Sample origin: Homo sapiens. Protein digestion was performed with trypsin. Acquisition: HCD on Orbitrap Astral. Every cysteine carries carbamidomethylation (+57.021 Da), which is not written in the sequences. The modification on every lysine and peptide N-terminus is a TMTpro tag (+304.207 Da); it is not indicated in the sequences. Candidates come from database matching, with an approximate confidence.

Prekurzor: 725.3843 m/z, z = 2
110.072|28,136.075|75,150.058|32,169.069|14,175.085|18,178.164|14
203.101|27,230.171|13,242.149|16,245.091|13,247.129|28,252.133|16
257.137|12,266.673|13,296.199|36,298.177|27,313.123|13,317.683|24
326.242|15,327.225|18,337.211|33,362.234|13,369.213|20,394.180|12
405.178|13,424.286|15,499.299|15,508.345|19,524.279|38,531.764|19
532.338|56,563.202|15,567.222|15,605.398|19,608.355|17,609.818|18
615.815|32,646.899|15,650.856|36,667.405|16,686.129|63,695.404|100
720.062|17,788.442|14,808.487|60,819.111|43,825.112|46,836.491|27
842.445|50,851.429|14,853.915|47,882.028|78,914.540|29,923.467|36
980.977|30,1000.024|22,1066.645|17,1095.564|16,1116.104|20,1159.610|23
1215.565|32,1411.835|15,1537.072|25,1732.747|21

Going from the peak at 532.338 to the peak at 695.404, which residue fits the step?
With a residue mass of 163.063, tyrosine (Y) matches the gap of 163.066.

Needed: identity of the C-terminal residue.
M (methionine).

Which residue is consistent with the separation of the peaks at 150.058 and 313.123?
The interval measures 163.065 and matches tyrosine (Y), residue mass 163.063.

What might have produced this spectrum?
GGLYIVTEYM, 0.99

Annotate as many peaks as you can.
136.075 = immonium Y, 150.058 = y1, 313.123 = y2, 362.234 = b1, 532.338 = b3, 667.405 = a4, 695.404 = b4, 808.487 = b5

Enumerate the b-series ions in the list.
b1, b3, b4 and b5.

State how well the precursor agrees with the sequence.
The calculated m/z equals 725.3846; accordingly, the error equals -0.4 ppm.

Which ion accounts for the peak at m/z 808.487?
m/z 808.487, ion b5, the first 5 residues (GGLYI), charge 1+.

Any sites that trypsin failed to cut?
It has none.